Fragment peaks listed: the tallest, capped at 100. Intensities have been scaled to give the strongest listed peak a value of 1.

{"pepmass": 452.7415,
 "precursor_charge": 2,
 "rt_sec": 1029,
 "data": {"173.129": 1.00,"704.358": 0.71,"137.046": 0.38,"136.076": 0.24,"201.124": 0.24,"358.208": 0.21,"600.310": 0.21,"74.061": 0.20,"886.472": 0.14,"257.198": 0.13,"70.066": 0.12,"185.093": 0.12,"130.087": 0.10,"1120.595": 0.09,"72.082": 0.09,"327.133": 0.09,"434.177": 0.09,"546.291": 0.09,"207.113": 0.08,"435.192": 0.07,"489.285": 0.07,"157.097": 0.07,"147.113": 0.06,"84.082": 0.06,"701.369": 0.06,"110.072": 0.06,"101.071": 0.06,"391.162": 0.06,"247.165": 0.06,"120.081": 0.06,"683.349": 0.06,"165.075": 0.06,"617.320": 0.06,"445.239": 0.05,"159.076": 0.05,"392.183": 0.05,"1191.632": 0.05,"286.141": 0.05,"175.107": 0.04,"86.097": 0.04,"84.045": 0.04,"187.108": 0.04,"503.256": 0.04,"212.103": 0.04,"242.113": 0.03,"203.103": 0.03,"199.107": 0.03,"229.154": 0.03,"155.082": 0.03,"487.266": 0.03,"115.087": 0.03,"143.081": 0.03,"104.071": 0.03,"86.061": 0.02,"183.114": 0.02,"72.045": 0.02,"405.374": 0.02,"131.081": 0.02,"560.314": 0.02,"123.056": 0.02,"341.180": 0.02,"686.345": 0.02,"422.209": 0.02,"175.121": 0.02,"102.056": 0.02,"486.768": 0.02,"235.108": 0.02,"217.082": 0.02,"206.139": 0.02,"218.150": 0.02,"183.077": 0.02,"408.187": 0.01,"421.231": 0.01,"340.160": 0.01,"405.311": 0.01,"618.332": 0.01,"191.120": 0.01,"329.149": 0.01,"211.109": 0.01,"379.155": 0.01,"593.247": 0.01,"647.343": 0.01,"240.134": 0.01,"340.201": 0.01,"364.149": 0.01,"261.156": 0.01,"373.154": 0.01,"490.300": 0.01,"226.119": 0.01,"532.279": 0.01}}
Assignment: TVSATSPNK [confident, 99%]
Mods: none
Formula: C37H65N11O15
Mass error: +2.5 ppm
Explained intensity: 53%
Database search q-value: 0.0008
From protein: HMG box-containing protein 1 (HBP1, O60381)
Observed mass: 903.468 Da
Order not fixed by the main ion series: T1-V2
Explained peaks: 173.13 (a2); 704.36 (y7); 201.12 (b2); 358.21 (y3); 74.06 (a1); 70.07 (immonium P); 185.09 (internal SP); 130.09 (y1-17); 72.08 (immonium V); 546.29 (y5); 157.10 (internal SP-28); 147.11 (y1); 84.08 (immonium K-17); 617.32 (y6); 445.24 (y4); 159.08 (internal SA); 286.14 (internal TSP); 187.11 (internal VS); 212.10 (internal PN); 183.11 (b2-18); 131.08 (internal SA-28); 341.18 (b4-18); 686.35 (y7-18); 340.20 (y3-18); 261.16 (y2)

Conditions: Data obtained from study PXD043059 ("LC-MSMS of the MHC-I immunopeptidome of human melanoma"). Sample: Homo sapiens. Sample conditions: extract: MHC class I immunoprecipitated peptides. The experiment did not involve protease digestion of the sample. MS instrument: orbitrap.